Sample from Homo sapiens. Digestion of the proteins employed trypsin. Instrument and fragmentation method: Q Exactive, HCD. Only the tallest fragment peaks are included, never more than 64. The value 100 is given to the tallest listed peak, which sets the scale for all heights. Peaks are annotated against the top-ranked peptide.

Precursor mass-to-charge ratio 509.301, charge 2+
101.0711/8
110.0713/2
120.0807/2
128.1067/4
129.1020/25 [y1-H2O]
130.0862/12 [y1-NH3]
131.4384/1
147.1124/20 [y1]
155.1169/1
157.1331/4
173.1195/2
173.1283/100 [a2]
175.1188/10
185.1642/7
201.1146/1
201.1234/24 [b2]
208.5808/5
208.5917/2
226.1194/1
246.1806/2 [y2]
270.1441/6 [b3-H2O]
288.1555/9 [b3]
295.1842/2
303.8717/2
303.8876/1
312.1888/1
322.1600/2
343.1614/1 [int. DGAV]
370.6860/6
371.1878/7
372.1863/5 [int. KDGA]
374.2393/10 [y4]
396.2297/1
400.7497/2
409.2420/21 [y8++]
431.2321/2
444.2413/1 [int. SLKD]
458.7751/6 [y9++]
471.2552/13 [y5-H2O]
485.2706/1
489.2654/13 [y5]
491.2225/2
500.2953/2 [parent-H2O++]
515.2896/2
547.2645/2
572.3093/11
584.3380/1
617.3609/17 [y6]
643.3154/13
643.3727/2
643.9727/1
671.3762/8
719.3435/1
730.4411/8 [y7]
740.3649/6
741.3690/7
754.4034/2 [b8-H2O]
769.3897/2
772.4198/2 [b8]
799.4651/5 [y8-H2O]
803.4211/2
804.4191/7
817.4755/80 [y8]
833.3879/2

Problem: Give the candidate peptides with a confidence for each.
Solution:
1. TVSLKDGAVK (0.99)

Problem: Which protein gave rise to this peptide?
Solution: NHL repeat-containing protein 2 (NHLRC2, Q8NBF2), residues 438 to 447.